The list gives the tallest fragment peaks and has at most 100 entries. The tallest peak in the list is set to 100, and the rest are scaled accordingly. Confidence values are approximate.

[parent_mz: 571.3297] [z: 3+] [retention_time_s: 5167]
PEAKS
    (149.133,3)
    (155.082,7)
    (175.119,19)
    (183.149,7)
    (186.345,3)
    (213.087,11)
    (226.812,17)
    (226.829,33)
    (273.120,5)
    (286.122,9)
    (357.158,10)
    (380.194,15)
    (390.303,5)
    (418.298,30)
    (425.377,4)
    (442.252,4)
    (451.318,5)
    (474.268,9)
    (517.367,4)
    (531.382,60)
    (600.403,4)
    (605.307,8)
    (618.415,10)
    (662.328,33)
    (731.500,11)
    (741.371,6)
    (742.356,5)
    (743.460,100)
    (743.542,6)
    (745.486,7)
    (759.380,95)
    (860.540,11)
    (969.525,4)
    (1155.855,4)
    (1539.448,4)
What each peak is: b4 743.460, y7 759.380, b2 531.382, y6 662.328, b1 418.298, y1 175.119, y7^2 380.194, PD internal 213.087, PGMA internal 357.158, PGM internal 286.122, y4 474.268, y5 605.307, PG internal 155.082, y7-H2O 741.371, y2-NH3 273.120, a1 390.303, y7-NH3 742.356, y9 969.525
ID: [TMTpro]-LLPDPIPGMAIDR [firm, 99%]
Theoretical neutral mass: 1710.9663 Da | Bonds covered: 8 of 12 | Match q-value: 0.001 | Protein: Putative DNA-binding protein (Bd2408, Q6MKI2) | Protein positions: 100-112 | Organism: Bdellovibrio bacteriovorus | Order not fixed by the main ion series: P3-D4, P5-I6, A10-D12

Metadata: Sample species: Bdellovibrio bacteriovorus HD100. Sample conditions: strain: HD100 and K-12 MG1655; material: cell pellet; genotype: wild type; medium: Ca/HEPES buffer. Digested with trypsin. Source instrument: Orbitrap Fusion Lumos.